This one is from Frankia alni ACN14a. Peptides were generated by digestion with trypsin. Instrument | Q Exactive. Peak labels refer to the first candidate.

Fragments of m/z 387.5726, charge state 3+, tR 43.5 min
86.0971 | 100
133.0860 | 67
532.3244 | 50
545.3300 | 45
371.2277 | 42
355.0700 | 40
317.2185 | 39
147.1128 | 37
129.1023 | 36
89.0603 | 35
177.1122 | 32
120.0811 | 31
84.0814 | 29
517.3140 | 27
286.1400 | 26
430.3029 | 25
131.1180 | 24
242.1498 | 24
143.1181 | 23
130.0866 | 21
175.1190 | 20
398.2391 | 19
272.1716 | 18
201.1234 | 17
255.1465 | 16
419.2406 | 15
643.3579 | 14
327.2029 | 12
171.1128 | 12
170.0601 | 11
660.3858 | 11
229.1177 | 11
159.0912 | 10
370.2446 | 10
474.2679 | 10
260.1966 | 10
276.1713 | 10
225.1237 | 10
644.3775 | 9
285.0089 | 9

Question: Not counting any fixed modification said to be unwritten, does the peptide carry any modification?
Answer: No reportable modification.

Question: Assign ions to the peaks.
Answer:
- 84.0814: imm(K-17)
- 86.0971: imm(L/I)
- 120.0811: imm(F)
- 129.1023: y(1)-18
- 130.0866: y(1)-17
- 147.1128: y(1)
- 242.1498: int(VAA)
- 260.1966: y(2)
- 276.1713: b(2)
- 286.1400: int(AVD)
- 317.2185: y(3)
- 370.2446: int(KVAA)
- 430.3029: y(4)
- 517.3140: b(5)
- 545.3300: y(5)

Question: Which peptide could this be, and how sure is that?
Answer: FKVAAVDLGIK
Est. probability: 0.99
Other possibilities: none close

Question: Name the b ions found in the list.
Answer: b2 and b5.

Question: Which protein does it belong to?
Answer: Carbamoyl phosphate synthase small chain (carA, Q0RF80), residues 228 to 238.